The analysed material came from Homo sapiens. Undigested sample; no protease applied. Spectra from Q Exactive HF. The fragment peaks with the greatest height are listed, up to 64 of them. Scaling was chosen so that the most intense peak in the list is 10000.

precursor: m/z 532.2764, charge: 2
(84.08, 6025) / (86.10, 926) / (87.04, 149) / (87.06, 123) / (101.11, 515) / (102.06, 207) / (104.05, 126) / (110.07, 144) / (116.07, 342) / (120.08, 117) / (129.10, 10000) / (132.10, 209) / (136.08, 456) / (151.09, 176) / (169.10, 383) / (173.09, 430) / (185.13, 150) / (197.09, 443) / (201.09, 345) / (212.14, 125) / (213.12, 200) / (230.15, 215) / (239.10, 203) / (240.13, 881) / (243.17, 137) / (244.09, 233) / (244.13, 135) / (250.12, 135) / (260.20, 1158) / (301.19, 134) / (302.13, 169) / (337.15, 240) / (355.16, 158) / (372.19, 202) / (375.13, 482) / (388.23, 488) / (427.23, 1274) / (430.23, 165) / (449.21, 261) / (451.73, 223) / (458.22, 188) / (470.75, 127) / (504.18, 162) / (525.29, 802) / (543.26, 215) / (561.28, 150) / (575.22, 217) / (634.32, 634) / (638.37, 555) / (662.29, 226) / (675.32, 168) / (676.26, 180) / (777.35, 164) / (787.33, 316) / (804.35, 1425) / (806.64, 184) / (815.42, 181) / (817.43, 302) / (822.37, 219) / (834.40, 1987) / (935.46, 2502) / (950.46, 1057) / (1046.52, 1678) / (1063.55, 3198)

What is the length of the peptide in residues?
Peptide length = 9 residues.

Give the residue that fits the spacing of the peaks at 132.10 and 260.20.
Gap: 128.10 | Match: lysine (K) | Residue mass: 128.09

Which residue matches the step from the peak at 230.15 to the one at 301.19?
The two peaks differ by 71.04; this matches alanine (A), residue mass 71.04.

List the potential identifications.
KTAEMNEKL, probability 0.99

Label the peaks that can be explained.
84.08: K-NH3 immonium; 86.10: L/I immonium; 87.06: N immonium; 101.11: a1; 102.06: E immonium; 104.05: M immonium; 132.10: y1; 212.14: b2-H2O; 213.12: b2-NH3; 230.15: b2; 243.17: y2-NH3; 260.20: y2; 301.19: b3; 302.13: int. TAE; 372.19: int. NEK; 375.13: int. EMN; 430.23: b4; 458.22: b8-NH3++; 504.18: int. EMNE; 543.26: b5-H2O; 561.28: b5; 634.32: y5; 675.32: b6; 787.33: b7-NH3; 804.35: b7; 834.40: y7; 935.46: y8; 1063.55: prec

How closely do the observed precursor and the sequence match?
Theoretical m/z 532.2762; mass error +0.3 ppm.

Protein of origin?
SWI/SNF-related matrix-associated actin-dependent regulator of chromatin subfamily A member 5 (SMARCA5, O60264), residues 684 to 692.

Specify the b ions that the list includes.
b2, b3, b4, b5, b6 and b7.

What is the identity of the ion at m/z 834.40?
Peak m/z 834.40 -> y7: the last 7 residues (AEMNEKL), charge 1+.